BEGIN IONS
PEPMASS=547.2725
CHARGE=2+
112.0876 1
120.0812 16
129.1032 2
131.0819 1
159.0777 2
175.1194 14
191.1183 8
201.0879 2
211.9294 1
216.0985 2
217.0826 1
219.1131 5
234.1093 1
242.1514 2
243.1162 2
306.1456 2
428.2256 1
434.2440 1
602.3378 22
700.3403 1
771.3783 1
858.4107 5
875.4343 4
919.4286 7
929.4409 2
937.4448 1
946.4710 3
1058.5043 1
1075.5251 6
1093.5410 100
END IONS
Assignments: 112.0876 -> immonium R-NH3, 120.0812 -> immonium F, 131.0819 -> AS-CO internal, 159.0777 -> AS internal, 175.1194 -> y1, 191.1183 -> a2, 219.1131 -> b2, 306.1456 -> b3, 428.2256 -> DGRV internal, 602.3378 -> y5, 700.3403 -> y6-NH3, 771.3783 -> y7-NH3, 858.4107 -> y8-NH3, 875.4343 -> y8, 919.4286 -> b9, 929.4409 -> y9-NH3, 946.4710 -> y9, 1093.5410 -> parent
Suggested sequence: FASADGRVDR 99%
Molecular formula: C45H72N16O16 | Calculated mass: 1092.5312 Da | Mass error: -0.7 ppm | Cleavages seen: 5 of 9 | From protein: Large ribosomal subunit protein bL31 (rpmE, Q03223) | Position in protein: 49-58 | Measured neutral mass: 1092.530 Da | Order not shown by the fragments: A4-D5, G6-D9

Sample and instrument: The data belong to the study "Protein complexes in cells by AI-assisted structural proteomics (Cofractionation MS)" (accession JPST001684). This sample is of Bacillus subtilis subsp. subtilis str. 168 origin. Experimental condition: strain: 168. The proteins were cleaved with trypsin. The experiment used Q Exactive as its mass spectrometer.